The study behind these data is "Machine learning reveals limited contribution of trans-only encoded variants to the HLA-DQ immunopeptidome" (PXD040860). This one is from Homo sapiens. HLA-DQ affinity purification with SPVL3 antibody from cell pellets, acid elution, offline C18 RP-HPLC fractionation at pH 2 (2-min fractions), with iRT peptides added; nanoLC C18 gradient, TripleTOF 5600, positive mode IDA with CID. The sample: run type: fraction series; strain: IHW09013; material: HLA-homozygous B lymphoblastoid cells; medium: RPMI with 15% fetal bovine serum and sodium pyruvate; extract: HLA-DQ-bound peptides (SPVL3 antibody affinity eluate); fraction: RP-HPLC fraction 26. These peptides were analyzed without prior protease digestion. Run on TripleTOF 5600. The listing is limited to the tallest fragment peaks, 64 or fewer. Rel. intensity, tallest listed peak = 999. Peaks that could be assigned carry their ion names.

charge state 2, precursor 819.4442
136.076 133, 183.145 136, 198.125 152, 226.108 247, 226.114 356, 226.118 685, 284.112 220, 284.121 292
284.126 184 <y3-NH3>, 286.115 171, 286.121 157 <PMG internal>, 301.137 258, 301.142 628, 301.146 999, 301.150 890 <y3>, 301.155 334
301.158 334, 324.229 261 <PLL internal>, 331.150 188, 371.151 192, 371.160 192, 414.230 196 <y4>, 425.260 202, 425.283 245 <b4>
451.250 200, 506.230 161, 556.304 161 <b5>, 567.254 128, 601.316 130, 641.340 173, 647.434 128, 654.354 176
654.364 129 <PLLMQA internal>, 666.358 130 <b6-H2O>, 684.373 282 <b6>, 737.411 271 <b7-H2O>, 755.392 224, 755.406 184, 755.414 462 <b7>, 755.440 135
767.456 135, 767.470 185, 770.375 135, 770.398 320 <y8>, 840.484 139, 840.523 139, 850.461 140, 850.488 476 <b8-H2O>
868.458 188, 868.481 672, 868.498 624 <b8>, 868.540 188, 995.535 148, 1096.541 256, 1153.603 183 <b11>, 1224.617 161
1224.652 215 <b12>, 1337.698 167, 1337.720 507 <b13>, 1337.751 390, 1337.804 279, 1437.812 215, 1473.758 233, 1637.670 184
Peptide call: TPLLMQALPMGALPQG (confident)
Formula: C73H124N18O20S2
Mass error: +3.5 ppm
Bonds covered: 8 of 15
Protein match: HLA class II histocompatibility antigen gamma chain (CD74, P04233)
Observed mass: 1636.874 Da
Order not shown by the fragments: T1-L4, P9-G11, P14-G16